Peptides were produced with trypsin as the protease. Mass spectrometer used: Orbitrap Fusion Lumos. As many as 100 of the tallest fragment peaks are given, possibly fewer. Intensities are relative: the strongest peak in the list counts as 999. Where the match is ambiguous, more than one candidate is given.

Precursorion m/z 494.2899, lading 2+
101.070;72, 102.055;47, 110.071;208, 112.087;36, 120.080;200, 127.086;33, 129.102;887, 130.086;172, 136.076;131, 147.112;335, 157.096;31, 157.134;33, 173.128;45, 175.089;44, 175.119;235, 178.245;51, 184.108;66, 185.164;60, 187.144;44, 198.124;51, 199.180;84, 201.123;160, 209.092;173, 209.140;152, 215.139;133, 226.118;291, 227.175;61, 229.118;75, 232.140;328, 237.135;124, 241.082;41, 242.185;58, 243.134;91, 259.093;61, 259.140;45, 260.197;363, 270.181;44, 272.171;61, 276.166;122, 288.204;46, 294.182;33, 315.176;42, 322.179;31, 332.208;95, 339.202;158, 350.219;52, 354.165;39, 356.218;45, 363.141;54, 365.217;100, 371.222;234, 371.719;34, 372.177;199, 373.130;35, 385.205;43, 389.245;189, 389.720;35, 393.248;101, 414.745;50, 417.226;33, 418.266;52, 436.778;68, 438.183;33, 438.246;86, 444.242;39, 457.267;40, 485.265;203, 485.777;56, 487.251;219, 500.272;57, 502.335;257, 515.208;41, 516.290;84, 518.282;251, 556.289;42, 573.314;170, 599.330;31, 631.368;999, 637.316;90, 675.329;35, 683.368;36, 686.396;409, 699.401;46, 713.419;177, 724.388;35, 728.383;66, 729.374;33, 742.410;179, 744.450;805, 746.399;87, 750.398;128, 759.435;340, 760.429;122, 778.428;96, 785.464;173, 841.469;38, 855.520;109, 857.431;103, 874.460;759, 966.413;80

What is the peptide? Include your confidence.
DKLIEELK (confidence 90%)

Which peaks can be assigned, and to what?
y5 at 631.368, y1-H2O at 129.102, y6 at 744.450, y2 at 260.197, y1 at 147.112, b2-H2O at 226.118, y4 at 518.282, y3-H2O at 371.222, internal IEE at 372.177, y3 at 389.245, y1-NH3 at 130.086, b3-H2O at 339.202, y7-NH3 at 855.520, y7++ at 436.778, b6 at 728.383, y2-H2O at 242.185, y4-H2O at 500.272, precursor-NH3++ at 485.777, imm(E) at 102.055, internal LIE at 356.218, internal IEE-H2O at 354.165, b7 at 841.469, b5 at 599.330